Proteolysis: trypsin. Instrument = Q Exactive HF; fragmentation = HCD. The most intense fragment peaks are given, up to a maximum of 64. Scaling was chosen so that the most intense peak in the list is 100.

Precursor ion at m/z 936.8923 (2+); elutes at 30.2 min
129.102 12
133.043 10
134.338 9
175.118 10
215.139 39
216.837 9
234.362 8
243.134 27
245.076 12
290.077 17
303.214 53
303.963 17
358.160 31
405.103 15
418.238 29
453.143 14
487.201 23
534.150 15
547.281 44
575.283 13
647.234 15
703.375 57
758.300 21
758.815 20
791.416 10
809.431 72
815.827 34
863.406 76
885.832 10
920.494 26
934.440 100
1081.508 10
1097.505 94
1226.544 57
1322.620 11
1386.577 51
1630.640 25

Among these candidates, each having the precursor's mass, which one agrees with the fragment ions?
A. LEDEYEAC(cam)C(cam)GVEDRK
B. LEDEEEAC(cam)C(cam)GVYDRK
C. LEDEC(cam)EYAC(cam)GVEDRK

C = LEDEC(cam)EYAC(cam)GVEDRK. b and y ions matched: 12 for A, 9 for B and 15 for C.

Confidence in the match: 99%
Fragment ions: 303.21 [y_2], 418.24 [y_3], 547.28 [y_4], 703.38 [y_6], 863.41 [y_7], 934.44 [y_8], 1097.51 [y_9], 1226.54 [y_10], 1386.58 [y_11], 1630.64 [y_13], 815.83 [y_13²⁺], 243.13 [b_2], 358.16 [b_3], 487.20 [b_4], 647.23 [b_5], 129.10 [y_1-H2O], 215.14 [a_2], 245.08 [int(ED)], 453.14 [int(C(cam)EY)], 534.15 [int(EDEC(cam))], 133.04 [immonium C(cam)]